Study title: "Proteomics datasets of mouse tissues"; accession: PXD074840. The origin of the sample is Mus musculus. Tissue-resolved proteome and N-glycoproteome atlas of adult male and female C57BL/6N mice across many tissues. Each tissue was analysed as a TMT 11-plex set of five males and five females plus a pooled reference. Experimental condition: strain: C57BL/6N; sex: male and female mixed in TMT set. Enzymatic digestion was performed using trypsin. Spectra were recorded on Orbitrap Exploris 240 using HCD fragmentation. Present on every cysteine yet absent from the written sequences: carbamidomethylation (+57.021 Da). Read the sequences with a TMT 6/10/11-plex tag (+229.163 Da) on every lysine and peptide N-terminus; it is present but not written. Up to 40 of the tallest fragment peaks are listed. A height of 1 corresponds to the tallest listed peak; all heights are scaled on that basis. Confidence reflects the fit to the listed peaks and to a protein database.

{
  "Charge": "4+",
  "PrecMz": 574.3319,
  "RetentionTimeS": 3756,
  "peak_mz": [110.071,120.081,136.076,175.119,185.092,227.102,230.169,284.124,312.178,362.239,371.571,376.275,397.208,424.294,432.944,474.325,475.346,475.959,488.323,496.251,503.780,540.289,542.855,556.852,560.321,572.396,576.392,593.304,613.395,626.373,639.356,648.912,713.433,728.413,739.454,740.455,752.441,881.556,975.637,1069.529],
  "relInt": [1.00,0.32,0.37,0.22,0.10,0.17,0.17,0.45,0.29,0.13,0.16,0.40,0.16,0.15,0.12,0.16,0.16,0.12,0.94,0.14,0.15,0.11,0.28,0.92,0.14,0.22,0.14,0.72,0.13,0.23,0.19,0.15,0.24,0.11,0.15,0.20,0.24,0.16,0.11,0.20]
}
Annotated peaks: Imm-H at 110.071, Imm-F at 120.081, Imm-Y at 136.076, y1 at 175.119, int(PS) at 185.092, tag ion at 230.169, b5^3 at 371.571, b3^2 at 424.294, b7^3 at 432.944, b8^3 at 475.959, b4^2 at 488.323, y4 at 496.251, b5^2 at 556.852, y5 at 593.304, b6^2 at 613.395, b7^2 at 648.912, b8^2 at 713.433, b4 at 975.637, y9 at 1069.529
Candidate sequences: {"KLFQHIAEYLPSYAR": "99%"}
Modified residues: only the fixed ones
Elemental formula: C103[13C]8H170N24[15N]2O26
Monoisotopic mass: 2293.2989 Da
Precursor error: -0.2 ppm
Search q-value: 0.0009
Precursor neutral mass: 2293.298 Da
Order not shown by the fragments: K1-F3, Y9-L10, S12-A14